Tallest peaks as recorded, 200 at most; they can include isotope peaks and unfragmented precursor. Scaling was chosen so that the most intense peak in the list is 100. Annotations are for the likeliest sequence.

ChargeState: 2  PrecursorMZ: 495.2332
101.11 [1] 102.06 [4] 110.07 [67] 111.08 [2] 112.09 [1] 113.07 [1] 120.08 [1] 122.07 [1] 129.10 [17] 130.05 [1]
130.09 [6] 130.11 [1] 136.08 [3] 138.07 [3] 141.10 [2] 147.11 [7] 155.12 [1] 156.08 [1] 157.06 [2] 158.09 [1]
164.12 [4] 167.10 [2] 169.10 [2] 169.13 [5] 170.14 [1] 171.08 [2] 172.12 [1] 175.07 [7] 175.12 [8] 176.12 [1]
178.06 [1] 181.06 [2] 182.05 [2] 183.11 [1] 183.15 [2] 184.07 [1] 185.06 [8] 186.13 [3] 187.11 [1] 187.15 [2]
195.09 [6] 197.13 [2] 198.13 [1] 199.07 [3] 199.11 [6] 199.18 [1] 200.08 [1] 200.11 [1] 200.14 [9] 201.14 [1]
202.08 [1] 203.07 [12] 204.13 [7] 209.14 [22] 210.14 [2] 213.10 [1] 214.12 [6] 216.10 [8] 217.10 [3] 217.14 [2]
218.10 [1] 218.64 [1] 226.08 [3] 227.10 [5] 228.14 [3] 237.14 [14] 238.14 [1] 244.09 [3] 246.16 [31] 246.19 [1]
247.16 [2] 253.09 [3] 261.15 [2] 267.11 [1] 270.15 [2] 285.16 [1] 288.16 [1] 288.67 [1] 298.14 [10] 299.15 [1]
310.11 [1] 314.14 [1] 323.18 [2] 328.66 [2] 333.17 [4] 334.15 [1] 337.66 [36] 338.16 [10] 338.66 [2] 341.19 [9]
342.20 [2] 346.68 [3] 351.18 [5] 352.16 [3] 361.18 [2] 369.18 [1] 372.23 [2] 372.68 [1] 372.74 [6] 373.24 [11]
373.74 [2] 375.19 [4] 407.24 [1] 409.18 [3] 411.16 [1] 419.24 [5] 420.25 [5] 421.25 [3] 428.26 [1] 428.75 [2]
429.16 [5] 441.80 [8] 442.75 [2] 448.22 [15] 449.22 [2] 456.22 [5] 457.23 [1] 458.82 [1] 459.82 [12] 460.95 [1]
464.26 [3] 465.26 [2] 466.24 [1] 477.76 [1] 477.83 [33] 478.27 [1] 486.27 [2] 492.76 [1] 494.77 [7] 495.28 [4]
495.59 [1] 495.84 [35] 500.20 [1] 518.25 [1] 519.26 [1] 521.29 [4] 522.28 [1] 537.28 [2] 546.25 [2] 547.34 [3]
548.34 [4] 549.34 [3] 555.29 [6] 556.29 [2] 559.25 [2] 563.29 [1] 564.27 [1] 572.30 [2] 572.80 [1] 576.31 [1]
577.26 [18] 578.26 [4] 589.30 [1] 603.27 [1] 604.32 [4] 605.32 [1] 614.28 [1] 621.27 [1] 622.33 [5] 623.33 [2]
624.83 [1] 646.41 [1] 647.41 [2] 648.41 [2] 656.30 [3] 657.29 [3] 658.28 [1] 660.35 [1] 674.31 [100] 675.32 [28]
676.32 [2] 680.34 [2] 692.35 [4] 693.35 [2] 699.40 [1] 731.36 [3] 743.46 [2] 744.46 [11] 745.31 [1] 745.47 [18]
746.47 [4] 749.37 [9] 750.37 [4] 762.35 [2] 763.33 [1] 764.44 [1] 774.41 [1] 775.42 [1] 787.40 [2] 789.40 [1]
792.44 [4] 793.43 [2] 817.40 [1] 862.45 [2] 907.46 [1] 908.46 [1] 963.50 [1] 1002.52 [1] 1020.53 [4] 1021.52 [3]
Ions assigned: 175.12 y1 +R, 246.16 y2 +A, 361.18 y3 +D, 448.22 y4 +S, 577.26 y5 +E, 674.31 y6 +P, 337.66 y6^2+, 787.40 y7 +L, 203.07 b2 +DS, 158.09 y1-NH3, 216.10 y4-NH3^2+, 559.25 y5-H2O, 656.30 y6-H2O, 657.29 y6-NH3, 328.66 y6-H2O^2+, 185.06 b2-H2O, 298.14 b3-H2O, 175.07 a2, 288.16 a3, 429.16 PESD internal, 500.20 PESDA internal, 102.06 Imm-E, 112.09 Imm-R-NH3, 176.12 y1 isotope, 247.16 y2 isotope, 299.15 b3-H2O isotope, 338.16 y6^2+ isotope, 338.66 y6^2+ 2nd isotope, 449.22 y4 isotope, 675.32 y6 isotope, 676.32 y6 2nd isotope
Ranked matches: {"DSLPESDAR": "secure"}
Molecular formula: C39H64N12O18
Precursor error: +5.7 ppm
Matched intensity: 35%
Cleavages seen: 7 of 8
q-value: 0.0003
From protein: Hexaprenyl pyrophosphate synthase, mitochondrial (COQ1, P18900)
Organism: Saccharomyces cerevisiae
Neutral mass: 988.452 Da
Residues the ladder does not order: D1-S2
Looks chimeric with: NEPVKPFR, charge 2, m/z 493.78; its peaks: 244.09 b2, 419.24 y3, 547.34 y4, 646.41 y5, 743.46 y6

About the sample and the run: Biological source: Saccharomyces cerevisiae. Recorded for this sample: material: mitochondria; genotype: wild type; method: Orbitrap Exploris 480, DDA positive mode. Protease used: trypsin. Fragmented by HCD.